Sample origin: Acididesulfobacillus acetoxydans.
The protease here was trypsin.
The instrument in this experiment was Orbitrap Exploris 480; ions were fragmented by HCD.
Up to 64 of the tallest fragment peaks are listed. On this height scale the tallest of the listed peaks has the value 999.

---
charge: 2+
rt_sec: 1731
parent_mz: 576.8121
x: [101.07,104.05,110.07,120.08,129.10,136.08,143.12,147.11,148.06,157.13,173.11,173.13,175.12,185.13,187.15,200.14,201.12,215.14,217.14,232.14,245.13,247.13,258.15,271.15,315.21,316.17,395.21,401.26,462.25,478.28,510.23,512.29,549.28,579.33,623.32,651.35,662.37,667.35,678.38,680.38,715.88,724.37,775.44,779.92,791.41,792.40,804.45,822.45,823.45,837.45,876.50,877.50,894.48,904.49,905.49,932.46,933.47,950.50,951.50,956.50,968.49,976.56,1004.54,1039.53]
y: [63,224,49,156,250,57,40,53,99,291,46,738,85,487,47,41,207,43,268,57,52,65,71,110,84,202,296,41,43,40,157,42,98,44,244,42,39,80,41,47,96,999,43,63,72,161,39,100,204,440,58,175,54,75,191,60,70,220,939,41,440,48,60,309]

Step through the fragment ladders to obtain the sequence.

The precursor has m/z 576.8121 and charge 2+, which gives a neutral mass of 1151.610 Da.

Reading from the C-terminal end, the y series starts at water plus a proton (19.018):
y1 175.12: +156.10 = R
y2 232.14: +57.02 = G
y3 395.21: +163.07 = Y
y4 510.23: +115.02 = D
y5 623.32: +113.09 = L/I
y6 724.37: +101.05 = T
y7 837.45: +113.08 = L/I
y8 968.49: +131.04 = M
y9 1039.53: +71.04 = A
Last y ion to whole peptide (MH+): 113.09 = L/I

Start at 1.007 (a proton) and follow the b series from the N-terminus:
b2 185.13: +184.12 = possibly A + L/I (order not shown)
b3 316.17: +131.04 = M

Matched peptide: IAMITLDYGR. Calculated mass: 1151.601 Da. The masses do not tell L from I, so that choice is not read from the ladders.

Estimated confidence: 99%
Fragment assignments: 175.12 [y1]; 232.14 [y2]; 395.21 [y3]; 510.23 [y4]; 623.32 [y5]; 724.37 [y6]; 837.45 [y7]; 968.49 [y8]; 1039.53 [y9]; 185.13 [b2]; 316.17 [b3]; 512.29 [b5-H2O]; 157.13 [a2]; 187.15 [internal IT-CO]; 215.14 [internal IT]; 217.14 [internal MI-CO]; 245.13 [internal MI]; 104.05 [immonium M]; 136.08 [immonium Y]